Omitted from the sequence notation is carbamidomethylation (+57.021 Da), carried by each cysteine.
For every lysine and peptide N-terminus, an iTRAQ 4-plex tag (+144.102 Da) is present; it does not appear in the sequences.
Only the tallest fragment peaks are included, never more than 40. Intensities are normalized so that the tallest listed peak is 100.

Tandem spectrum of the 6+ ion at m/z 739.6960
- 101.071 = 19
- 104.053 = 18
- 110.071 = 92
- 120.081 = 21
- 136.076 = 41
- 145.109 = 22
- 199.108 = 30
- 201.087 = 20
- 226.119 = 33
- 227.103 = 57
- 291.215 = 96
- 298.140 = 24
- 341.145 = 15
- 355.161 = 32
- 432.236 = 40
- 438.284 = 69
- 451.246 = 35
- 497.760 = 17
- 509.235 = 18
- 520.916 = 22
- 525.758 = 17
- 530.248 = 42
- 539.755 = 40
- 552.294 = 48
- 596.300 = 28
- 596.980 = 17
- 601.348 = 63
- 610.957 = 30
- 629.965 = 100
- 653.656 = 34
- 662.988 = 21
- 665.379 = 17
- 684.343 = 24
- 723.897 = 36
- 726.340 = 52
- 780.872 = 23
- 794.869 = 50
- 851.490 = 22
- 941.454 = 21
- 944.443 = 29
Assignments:
m/z 101.071: immonium Q
m/z 104.053: immonium M
m/z 110.071: immonium H
m/z 120.081: immonium F
m/z 136.076: immonium Y
m/z 145.109: intact tag
m/z 199.108: internal-PE-CO
m/z 201.087: internal-EA
m/z 226.119: internal-QP
m/z 227.103: internal-PE
m/z 291.215: y1
m/z 298.140: internal-PEA
m/z 341.145: internal-DQP
m/z 355.161: internal-QPE
m/z 438.284: y2
m/z 509.235: internal-EHLE
m/z 530.248: b12^3
m/z 539.755: b8^2
m/z 596.300: b9^2
m/z 601.348: y3
m/z 610.957: b14^3
m/z 629.965: b15^3
m/z 662.988: b16^3
m/z 684.343: b5
m/z 723.897: y10^2
m/z 726.340: b11^2
m/z 794.869: b12^2
m/z 851.490: y5
m/z 941.454: b7
m/z 944.443: b15^2
Plausible peptides:
1) STVHDQEHIMEHLEGVIDQPEAEMSPQELQLHYFK 90%
Chemical formula: C189[13C]6H298N50[15N]2O62S2; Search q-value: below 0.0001; Residues the ladder does not order: S1-D5, Q6-E7, M10-E11, L13-E14, I17-S25, P26-Q30, L31-H32

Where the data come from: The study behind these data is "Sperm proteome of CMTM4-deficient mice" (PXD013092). The material is from Mus musculus. Recorded for this sample: material: sperm; itraq mix: Cmtm4 knockout and wild type. The protease used was trypsin. Run on Q Exactive.